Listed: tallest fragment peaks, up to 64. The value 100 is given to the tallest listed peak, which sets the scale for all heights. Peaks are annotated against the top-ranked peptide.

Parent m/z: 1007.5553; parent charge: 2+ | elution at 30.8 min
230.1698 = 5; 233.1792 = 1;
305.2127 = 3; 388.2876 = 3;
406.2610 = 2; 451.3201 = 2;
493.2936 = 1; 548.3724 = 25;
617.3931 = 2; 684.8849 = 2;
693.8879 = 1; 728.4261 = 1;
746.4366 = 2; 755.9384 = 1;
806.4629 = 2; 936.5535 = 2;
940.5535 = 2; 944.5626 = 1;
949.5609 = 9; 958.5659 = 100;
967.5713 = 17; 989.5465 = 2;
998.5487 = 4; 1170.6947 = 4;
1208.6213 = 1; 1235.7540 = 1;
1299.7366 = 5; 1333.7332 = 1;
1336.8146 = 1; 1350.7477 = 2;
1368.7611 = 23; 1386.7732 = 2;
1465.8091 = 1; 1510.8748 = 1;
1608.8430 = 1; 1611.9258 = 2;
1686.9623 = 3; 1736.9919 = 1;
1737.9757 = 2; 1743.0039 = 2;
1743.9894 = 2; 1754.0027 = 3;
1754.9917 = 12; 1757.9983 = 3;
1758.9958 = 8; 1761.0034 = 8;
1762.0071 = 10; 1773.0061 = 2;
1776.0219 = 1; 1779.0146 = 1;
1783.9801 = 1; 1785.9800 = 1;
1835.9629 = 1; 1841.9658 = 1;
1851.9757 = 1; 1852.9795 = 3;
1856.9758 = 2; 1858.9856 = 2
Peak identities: 451.3201 y1, 548.3724 y2, 1333.7332 y6, 1608.8430 y9, 406.2610 b1, 493.2936 b2, 1170.6947 b6, 1299.7366 b7, 617.3931 y3-H3PO4, 746.4366 y4-H3PO4, 1235.7540 y6-H3PO4, 1336.8146 y7-H3PO4, 1510.8748 y9-H3PO4, 755.9384 y9-H3PO4(2+), 1368.7611 b8-H3PO4, 684.8849 b8-H3PO4(2+), 1465.8091 b9-H3PO4, 958.5659 precursor-H3PO4(2+), 998.5487 precursor-H2O(2+), 305.2127 whole tag
Best hit: (tmtpro)-TSSTGK(tmtpro)ES(ph)PK(tmtpro)
Est. probability: 99%
Modifications: a TMTpro tag on the N-terminus, a TMTpro tag on K6, phosphorylation on S8 and a TMTpro tag on K10 | Chemical formula: C65[13C]21H148N15[15N]6O30P | Calculated monoisotopic mass: 2013.0965 Da | Error: -0.2 ppm | Explained intensity: 60% | Bonds covered: 7 of 9 | Precursor neutral mass: 2013.096 Da | Order not fixed by the main ion series: S3-T4, G5-K6

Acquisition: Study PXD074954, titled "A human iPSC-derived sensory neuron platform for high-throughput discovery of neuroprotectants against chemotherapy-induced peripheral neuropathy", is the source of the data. The specimen is from Homo sapiens. The sample: run type: fraction series; extract: Fe-NTA phosphopeptide enrichment; fraction: 7. The proteins had been digested by trypsin. The instrument was Orbitrap Ascend, and the fragmentation method was HCD.